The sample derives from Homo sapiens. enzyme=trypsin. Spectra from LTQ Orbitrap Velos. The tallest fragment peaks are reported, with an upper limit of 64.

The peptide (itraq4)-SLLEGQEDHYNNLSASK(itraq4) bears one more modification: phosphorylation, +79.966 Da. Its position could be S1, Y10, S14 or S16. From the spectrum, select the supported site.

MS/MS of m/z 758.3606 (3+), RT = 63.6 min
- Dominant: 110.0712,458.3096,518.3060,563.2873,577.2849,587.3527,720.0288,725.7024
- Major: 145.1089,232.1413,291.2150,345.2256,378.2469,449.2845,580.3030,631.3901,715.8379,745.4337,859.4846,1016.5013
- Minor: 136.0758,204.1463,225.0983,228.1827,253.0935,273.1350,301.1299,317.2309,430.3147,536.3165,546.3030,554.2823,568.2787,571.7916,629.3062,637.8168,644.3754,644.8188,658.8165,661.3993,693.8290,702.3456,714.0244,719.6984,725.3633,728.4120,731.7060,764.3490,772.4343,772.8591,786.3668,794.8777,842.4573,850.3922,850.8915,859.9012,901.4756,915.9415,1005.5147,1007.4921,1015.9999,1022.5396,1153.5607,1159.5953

Modification at S14 explains y2 at 378.2469 and y3 at 449.2845; modification at S16 does not. What is seen for b10^2+ at 658.8165, b11^2+ at 715.8379 and b12^2+ at 772.8591 fits S14 and does not fit Y10. b3 at 458.3096, b9^2+ at 577.2849 and b4 at 587.3527 can be matched with the modification on S14, but not with it on S1. Site assignment: S14 ((itraq4)-SLLEGQEDHYNNLS(ph)ASK(itraq4)).

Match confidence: firm, 99%
Fragment ions:
ion	m/z
imm H	110.0712
imm Y	136.0758
whole tag	145.1089
a1	204.1463
internal DH-CO	225.0983
b1	232.1413
internal DH	253.0935
internal HY-CO	273.1350
y1	291.2150
internal HY	301.1299
a2	317.2309
b2	345.2256
y2	378.2469
a3	430.3147
y3	449.2845
b3	458.3096
y4-H3PO4	518.3060
b9-H2O^2+	568.2787
b9^2+	577.2849
y9-H3PO4^2+	580.3030
b4	587.3527
y5-H3PO4	631.3901
y10-H3PO4^2+	637.8168
b5	644.3754
b10^2+	658.8165
b11^2+	715.8379
prec-H3PO4^3+	725.7024
y6-H3PO4	745.4337
b12-NH3^2+	764.3490
b6	772.4343
b12^2+	772.8591
y13-H3PO4^2+	794.8777
b7	901.4756
y15-H3PO4^2+	915.9415
b8	1016.5013
y8-H3PO4	1022.5396
b9	1153.5607
y9-H3PO4	1159.5953